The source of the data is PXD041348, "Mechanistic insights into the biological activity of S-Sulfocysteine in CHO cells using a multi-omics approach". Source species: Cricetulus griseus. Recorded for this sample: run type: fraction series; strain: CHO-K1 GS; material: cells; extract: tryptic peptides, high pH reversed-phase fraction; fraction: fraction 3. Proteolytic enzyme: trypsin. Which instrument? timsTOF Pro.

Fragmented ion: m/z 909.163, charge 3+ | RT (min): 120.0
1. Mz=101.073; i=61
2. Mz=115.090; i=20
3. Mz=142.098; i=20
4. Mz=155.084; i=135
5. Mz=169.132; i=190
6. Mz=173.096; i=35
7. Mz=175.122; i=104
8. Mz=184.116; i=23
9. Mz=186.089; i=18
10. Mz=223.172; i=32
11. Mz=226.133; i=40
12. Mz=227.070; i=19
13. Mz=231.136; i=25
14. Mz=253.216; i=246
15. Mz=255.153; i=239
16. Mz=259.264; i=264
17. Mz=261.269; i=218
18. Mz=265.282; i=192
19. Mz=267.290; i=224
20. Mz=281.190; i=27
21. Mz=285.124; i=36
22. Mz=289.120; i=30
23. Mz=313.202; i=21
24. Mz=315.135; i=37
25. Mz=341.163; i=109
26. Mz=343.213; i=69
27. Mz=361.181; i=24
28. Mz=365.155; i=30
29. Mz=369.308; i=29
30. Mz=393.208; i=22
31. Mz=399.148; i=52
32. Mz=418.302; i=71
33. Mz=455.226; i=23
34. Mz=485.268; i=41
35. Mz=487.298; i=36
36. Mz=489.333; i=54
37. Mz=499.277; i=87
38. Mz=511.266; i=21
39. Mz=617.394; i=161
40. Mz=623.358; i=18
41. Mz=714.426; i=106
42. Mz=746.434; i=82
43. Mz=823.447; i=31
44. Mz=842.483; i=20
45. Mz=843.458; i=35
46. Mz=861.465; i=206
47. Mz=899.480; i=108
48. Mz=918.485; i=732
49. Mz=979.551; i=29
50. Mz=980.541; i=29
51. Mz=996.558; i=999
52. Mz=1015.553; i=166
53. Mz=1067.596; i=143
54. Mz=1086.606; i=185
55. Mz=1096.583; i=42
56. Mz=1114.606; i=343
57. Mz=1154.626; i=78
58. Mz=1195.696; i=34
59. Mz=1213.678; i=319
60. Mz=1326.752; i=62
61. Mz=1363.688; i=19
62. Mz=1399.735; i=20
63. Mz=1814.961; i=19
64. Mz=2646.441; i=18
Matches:
* [+304.2071]-LAQEDGPVVIGSTSAPGQGGILAQR (prob. 99%)
Modifications: a TMTpro tag on the N-terminus
Elemental formula: C111[13C]7H198N32[15N]2O39
Intensity explained: 55%
Bond coverage: 16 of 24
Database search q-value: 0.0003
From protein: Translocon-associated protein subunit beta (Ssr2, G3HGA2)
Residues: 113-137
Organism: Cricetulus griseus
Fragment assignments:
mz,ion
175.122,y1
186.089,int GQ
399.148,int EDGP
418.302,b1
487.298,y4
489.333,b2
617.394,b3
714.426,y7
746.434,b4
842.483,y8
843.458,b5-H2O
861.465,b5
918.485,b6
996.558,y10
1067.596,y11
1086.606,a8
1114.606,b8
1154.626,y12
1213.678,b9
1326.752,b10
1399.735,y15